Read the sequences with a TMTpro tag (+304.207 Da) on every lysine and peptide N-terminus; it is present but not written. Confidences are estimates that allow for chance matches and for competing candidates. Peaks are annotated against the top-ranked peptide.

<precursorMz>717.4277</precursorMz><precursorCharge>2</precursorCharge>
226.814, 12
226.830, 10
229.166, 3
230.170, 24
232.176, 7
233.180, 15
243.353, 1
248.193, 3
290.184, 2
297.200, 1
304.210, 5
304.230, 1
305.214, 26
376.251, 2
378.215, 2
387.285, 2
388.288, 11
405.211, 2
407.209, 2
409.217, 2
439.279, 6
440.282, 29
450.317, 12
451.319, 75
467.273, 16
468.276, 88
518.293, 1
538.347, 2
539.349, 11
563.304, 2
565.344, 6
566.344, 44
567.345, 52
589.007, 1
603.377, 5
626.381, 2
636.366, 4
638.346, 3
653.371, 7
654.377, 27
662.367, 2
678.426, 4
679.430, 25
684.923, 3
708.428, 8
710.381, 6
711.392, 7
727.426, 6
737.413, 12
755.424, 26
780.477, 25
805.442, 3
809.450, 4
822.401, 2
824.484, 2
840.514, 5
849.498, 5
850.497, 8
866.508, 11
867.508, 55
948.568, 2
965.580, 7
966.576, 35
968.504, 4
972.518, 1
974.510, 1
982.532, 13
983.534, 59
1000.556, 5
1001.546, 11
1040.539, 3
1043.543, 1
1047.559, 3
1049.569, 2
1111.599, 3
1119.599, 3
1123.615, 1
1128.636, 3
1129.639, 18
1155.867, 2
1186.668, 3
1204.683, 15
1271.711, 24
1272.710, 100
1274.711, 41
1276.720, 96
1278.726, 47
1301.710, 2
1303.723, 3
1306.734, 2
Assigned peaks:
whole tag 305.214
a1+ 440.282
y1+ 451.319
b1+ 468.276
a2+ 539.349
y2+ 566.344
b2+ 567.345
a3+ 626.381
b3-H2O+ 636.366
b3+ 654.377
y3+ 679.430
precursor-H2O++ 708.428
a4+ 727.426
b4-H2O+ 737.413
b4+ 755.424
y4+ 780.477
y5-H2O+ 849.498
b5-H2O+ 850.497
y5+ 867.508
y6-H2O+ 948.568
y6+ 966.576
b6+ 983.534
Possible peptides:
#1 YVSTLDK: 99%
Calculated monoisotopic mass: 1432.8423 Da; Mass error: -1.0 ppm; Matched intensity: 50%; Backbone bonds with an ion: 6 of 6; From protein: Uncharacterized protein (Bd2932, Q6MJ51); Location: 564-570; Protein's organism: Bdellovibrio bacteriovorus; Observed mass: 1432.841 Da; Stretches of unproven order: none

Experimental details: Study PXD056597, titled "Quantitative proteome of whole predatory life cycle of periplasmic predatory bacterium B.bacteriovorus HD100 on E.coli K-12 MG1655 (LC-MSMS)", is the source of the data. The sample analysed here came from Bdellovibrio bacteriovorus HD100. Experimental condition: strain: HD100 and K-12 MG1655; material: cell pellet; genotype: wild type; medium: Ca/HEPES buffer. The digestion used trypsin. The experiment used Orbitrap Fusion Lumos as its mass spectrometer.